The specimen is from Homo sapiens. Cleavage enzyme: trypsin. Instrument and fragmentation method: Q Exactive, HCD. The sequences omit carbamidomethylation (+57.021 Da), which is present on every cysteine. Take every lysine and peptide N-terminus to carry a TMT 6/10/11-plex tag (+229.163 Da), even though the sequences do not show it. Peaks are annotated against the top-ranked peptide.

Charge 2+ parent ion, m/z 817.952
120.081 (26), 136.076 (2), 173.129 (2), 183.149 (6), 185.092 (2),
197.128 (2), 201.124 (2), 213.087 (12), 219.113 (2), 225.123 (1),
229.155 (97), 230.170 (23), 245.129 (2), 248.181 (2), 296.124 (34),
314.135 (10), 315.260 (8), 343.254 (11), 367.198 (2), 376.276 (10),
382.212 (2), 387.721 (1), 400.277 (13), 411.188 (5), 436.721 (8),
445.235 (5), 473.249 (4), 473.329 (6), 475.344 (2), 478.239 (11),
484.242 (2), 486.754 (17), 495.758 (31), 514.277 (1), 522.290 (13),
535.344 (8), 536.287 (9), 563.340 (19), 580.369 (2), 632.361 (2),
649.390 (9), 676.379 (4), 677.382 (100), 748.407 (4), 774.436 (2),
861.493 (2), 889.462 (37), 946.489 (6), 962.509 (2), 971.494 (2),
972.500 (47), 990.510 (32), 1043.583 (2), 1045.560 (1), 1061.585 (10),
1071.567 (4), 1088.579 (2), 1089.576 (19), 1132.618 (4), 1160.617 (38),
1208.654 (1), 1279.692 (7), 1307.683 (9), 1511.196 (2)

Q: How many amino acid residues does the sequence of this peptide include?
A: Peptide length = 13 residues.

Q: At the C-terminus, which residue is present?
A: Leucine or isoleucine [L/I].

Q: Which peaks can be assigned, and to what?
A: y2 +PI = 229.16 | b1 +I = 343.25 | b2 +G = 400.28 | b3 +Y = 563.34 | b4 +N = 677.38 | b5 +P = 774.44 | b6 +D = 889.46 | b7 +T = 990.51 | b8 +V = 1089.58 | b9 +A = 1160.62 | b10 +F = 1307.68 | b7-H2O = 972.50 | b8-H2O = 1071.57 | a1 = 315.26 | a3 = 535.34 | a4 = 649.39 | a7 = 962.51 | a8 = 1061.59 | a9 = 1132.62 | a10 = 1279.69 | int(TV-CO) = 173.13 | int(PD-CO) = 185.09 | int(VP) = 197.13 | int(TV) = 201.12 | int(PD) = 213.09 | int(AF) = 219.11 | int(PDT-H2O) = 296.12 | int(PDT) = 314.14 | int(PDTVA) = 484.24 | imm(F) = 120.08 | imm(Y) = 136.08 | cleaved tag = 230.17

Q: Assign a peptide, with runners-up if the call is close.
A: IGYNPDTVAFVPI (99%)

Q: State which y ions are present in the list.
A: y2.